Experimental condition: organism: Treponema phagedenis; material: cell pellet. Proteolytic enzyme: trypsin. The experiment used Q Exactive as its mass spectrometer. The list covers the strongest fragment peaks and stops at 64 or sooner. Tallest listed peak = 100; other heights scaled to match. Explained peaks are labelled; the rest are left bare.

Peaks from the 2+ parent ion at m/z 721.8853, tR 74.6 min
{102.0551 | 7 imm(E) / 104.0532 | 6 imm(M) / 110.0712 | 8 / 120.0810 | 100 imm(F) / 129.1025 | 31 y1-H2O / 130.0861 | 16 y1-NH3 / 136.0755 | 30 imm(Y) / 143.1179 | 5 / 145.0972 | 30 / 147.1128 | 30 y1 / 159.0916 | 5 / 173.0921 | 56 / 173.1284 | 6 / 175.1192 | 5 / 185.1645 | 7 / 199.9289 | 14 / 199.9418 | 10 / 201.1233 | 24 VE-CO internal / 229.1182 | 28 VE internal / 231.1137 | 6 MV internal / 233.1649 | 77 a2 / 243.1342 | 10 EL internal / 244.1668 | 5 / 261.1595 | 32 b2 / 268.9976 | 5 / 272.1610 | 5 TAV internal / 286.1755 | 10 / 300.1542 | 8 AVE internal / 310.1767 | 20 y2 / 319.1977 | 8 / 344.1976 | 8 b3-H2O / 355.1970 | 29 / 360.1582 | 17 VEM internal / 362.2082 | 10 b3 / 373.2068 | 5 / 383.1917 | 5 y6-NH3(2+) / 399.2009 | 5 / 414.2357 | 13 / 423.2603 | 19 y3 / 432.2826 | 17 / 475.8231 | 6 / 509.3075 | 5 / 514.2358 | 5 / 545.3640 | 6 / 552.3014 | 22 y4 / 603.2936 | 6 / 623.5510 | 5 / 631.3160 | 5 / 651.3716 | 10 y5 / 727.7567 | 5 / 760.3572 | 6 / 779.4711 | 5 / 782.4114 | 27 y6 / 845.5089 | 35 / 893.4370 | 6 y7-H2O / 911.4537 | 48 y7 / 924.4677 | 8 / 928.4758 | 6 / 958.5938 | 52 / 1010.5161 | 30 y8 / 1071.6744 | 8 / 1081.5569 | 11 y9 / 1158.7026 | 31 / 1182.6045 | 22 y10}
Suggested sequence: LFTAVEMVELYK (99%)
Formula: C68H107N13O19S | Backbone bonds with an ion: 10 of 11 | Stretches of unproven order: L1-F2
Probably co-isolated: TAISILSNVLLTAK (2+, m/z 722.44): 173.0921 -> b2, 286.1755 -> b3, 319.1977 -> y3, 373.2068 -> b4, 432.2826 -> y4, 545.3640 -> y5, 845.5089 -> y8, 958.5938 -> y9, 1071.6744 -> y10, 1158.7026 -> y11